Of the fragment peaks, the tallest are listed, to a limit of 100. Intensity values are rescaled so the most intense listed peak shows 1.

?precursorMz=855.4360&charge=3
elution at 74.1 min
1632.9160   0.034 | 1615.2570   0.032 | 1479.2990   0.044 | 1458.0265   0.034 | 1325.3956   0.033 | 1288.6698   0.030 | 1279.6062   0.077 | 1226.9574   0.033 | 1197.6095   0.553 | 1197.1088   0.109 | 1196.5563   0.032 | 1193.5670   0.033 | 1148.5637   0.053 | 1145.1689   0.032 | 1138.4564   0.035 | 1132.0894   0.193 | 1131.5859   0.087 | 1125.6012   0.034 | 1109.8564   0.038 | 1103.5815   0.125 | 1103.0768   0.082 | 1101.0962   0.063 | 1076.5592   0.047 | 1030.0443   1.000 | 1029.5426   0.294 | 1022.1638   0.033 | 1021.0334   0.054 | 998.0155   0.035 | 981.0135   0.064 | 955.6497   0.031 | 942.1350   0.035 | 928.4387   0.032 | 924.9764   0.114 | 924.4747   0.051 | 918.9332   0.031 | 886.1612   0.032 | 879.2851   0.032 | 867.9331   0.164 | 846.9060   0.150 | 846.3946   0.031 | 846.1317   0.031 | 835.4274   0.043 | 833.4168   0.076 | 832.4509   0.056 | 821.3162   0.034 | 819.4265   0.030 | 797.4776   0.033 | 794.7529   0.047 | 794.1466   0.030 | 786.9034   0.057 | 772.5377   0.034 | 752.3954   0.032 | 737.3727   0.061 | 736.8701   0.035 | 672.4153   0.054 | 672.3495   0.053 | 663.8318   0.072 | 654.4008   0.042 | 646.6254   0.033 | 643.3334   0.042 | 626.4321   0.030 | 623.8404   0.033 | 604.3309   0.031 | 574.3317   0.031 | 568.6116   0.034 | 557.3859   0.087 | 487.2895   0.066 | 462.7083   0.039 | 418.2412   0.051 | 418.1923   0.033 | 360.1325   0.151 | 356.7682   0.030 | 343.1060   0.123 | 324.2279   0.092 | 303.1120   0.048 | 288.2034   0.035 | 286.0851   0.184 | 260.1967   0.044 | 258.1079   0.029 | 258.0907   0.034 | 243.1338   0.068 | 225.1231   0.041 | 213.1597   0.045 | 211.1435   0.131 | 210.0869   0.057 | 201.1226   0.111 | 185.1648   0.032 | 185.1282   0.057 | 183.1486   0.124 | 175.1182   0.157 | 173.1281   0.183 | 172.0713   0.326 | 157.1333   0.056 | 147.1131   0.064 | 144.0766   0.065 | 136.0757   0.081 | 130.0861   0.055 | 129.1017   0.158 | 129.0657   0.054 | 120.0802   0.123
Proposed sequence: [+43.0058]-QMGFPLIYVEAEQVEDDRLLR
Match probability: 99%
Modifications: carbamylation on the N-terminus
Formula: C113H178N30O36S
Calculated monoisotopic mass: 2563.2741 Da
Intensity explained: 38%
Organism: Homo sapiens
Fragment matches: y1 (175.1182) | y2 (288.2034) | y4 (557.3859) | y5 (672.4153) | y11(2+) (672.3495) | y12(2+) (736.8701) | y14(2+) (867.9331) | y15(2+) (924.4747) | y16(2+) (981.0135) | y17(2+) (1029.5426) | y18(2+) (1103.0768) | y19(2+) (1131.5859) | y20(2+) (1197.1088) | b1 (172.0713) | b2 (303.1120) | b3 (360.1325) | y5-H2O (654.4008) | y9-H2O (1125.6012) | y11-NH3(2+) (663.8318) | y17-NH3(2+) (1021.0334) | b2-NH3 (286.0851) | b3-NH3 (343.1060) | a1 (144.0766) | int(PLI) (324.2279) | int(PLIY) (487.2895) | immonium F (120.0802) | immonium Y (136.0757) | y12(2+)+i (737.3727) | y18(2+)+i (1103.5815) | y19(2+)+i (1132.0894)

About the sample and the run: In terms of species, the sample is from Homo sapiens. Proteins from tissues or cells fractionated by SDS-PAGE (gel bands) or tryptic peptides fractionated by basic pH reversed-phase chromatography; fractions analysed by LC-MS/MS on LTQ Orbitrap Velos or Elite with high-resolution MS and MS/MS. Experimental condition: clinical group: histologically normal; time: fetal; material: testis; extract: basic reversed-phase peptide fractionation; method: basic reversed-phase fractionation, LTQ Orbitrap Elite; fraction: 27. Protein digestion was performed with trypsin. Fragmentation: HCD.